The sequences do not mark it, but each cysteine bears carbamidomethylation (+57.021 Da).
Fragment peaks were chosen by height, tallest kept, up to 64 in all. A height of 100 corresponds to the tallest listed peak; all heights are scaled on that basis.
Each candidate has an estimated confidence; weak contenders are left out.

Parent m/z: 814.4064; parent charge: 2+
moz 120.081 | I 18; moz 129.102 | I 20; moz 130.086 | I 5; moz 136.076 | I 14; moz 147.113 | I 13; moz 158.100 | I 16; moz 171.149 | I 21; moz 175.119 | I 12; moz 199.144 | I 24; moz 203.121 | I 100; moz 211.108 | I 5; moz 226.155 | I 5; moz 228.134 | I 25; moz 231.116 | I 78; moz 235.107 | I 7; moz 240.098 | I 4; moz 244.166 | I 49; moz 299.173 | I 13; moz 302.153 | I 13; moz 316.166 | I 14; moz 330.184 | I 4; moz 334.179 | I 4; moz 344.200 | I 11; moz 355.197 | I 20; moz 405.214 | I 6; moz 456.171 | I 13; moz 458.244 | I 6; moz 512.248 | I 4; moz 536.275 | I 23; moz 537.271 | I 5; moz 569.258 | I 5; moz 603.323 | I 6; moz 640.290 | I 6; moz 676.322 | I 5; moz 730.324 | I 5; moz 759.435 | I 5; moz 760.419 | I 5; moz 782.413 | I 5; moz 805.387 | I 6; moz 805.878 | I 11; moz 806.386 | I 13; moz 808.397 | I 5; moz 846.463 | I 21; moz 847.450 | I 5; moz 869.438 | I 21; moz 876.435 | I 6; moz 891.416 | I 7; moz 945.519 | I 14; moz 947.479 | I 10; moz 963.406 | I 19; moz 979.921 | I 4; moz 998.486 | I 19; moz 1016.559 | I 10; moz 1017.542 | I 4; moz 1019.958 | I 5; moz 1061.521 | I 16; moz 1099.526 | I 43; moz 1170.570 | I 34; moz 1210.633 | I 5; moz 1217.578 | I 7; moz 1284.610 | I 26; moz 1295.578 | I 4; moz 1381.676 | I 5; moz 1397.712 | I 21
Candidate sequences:
#1 MVLNATESFVYEPK, confident
Formula: C74H114N16O23S | Mass error: +1.2 ppm | Matched intensity: 64% | Cleavages seen: 10 of 13 | Source protein: Gamma-interferon-inducible protein 16 (IFI16, Q16666) | Protein's organism: Homo sapiens | Stretches of unproven order: M1-V2, F9-V10, Y11-E12
Fragment ions:
m/z 120.081: immonium F
m/z 129.102: y1-H2O
m/z 130.086: y1-NH3
m/z 136.076: immonium Y
m/z 147.113: y1
m/z 203.121: a2
m/z 226.155: y2-H2O
m/z 228.134: int. LN
m/z 231.116: b2
m/z 235.107: int. SF
m/z 244.166: y2
m/z 299.173: int. LNA
m/z 316.166: int. SFV-H2O
m/z 334.179: int. SFV
m/z 344.200: b3
m/z 355.197: y3-H2O
m/z 458.244: b4
m/z 512.248: b5-NH3
m/z 536.275: y4
m/z 782.413: y6
m/z 869.438: y7
m/z 998.486: y8
m/z 1099.526: y9
m/z 1170.570: y10
m/z 1284.610: y11
m/z 1397.712: y12

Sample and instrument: Species of origin: Homo sapiens. Conditions of this sample: material: peripheral blood mononuclear cell nuclear extract; treatment: none (nuclear proteome); extract: nuclear extract, FASP digest; method: label-free, SAX fractionation; fraction: SAX pH 8. Peptides were fragmented with HCD.